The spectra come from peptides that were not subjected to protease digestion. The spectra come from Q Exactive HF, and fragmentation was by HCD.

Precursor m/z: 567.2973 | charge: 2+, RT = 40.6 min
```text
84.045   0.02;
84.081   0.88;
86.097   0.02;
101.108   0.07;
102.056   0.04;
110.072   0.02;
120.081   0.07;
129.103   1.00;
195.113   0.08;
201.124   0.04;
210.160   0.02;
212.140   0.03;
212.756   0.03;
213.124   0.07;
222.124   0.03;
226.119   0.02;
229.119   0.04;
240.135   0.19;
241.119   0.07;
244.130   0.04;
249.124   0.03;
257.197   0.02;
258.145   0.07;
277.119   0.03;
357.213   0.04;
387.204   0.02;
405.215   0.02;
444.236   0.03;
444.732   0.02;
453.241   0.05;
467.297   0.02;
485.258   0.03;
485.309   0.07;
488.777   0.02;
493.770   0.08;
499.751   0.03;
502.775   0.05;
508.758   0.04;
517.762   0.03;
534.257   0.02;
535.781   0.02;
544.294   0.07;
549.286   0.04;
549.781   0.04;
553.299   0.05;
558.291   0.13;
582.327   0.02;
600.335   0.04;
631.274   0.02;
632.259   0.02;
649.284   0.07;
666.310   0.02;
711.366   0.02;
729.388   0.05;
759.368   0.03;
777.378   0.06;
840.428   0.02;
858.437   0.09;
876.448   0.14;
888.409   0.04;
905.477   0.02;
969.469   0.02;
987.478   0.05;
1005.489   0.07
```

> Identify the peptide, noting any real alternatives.
1. KEDLDKWTV, probability 0.95

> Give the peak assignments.
405.215: y3
876.448: y7
1005.489: y8
258.145: b2
508.758: b8(2+)
201.124: y2-H2O
387.204: y3-H2O
858.437: y7-H2O
987.478: y8-H2O
240.135: b2-H2O
241.119: b2-NH3
711.366: b6-H2O
499.751: b8-H2O(2+)
101.108: a1
558.291: precursor-H2O(2+)
357.213: LDK internal
84.045: imm(E-H2O)
84.081: imm(K-NH3)
86.097: imm(L/I)
102.056: imm(E)

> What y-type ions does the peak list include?
y3, y7 and y8.

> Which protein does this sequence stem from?
Complex I intermediate-associated protein 30, mitochondrial (NDUFAF1, Q9Y375), residues 130 to 138.